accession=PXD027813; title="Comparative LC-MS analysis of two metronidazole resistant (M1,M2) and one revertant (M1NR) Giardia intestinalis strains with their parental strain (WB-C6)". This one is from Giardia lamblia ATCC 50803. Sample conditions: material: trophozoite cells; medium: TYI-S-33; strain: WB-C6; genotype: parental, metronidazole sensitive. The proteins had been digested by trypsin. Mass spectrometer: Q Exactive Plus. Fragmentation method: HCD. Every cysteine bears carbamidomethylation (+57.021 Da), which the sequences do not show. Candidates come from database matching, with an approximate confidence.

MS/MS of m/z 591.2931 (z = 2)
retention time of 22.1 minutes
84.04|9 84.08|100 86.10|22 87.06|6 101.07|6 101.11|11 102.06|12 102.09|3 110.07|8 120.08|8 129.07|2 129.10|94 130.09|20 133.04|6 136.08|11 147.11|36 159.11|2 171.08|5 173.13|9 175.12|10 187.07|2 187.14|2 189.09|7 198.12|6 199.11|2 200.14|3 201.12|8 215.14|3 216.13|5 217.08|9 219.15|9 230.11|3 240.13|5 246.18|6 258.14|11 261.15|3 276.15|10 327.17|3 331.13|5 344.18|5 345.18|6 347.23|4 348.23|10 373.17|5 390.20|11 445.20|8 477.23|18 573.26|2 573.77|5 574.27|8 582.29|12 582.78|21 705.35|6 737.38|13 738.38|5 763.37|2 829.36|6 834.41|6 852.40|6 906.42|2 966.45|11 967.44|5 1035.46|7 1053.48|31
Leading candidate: KSNDFLSNEK (prob. 99%)
Molecular formula: C50H80N14O19
Precursor error: -0.7 ppm
Share of listed intensity explained: 77%
Bonds covered: 8 of 9
Protein match: Uridine phosphorylase 1 (GL50803_009779, E2RU95)
Organism: Giardia intestinalis
Neutral mass: 1180.572 Da
Residues the ladder does not order: F5-L6
Fragment matches: 147.11 y1 | 276.15 y2 | 390.20 y3 | 477.23 y4 | 737.38 y6 | 852.40 y7 | 966.45 y8 | 1053.48 y9 | 216.13 b2 | 445.20 b4 | 705.35 b6 | 906.42 b8 | 1035.46 b9 | 129.10 y1-H2O | 130.09 y1-NH3 | 258.14 y2-H2O | 373.17 y3-NH3 | 834.41 y7-H2O | 198.12 b2-H2O | 199.11 b2-NH3 | 344.18 b6-H2O^2+ | 101.11 a1 | 582.29 precursor-H2O^2+ | 582.78 precursor-NH3^2+ | 173.13 int LS-CO | 201.12 int LS | 331.13 int SNE | 84.04 immonium E-H2O | 84.08 immonium K-NH3 | 86.10 immonium L/I | 87.06 immonium N | 102.06 immonium E | 120.08 immonium F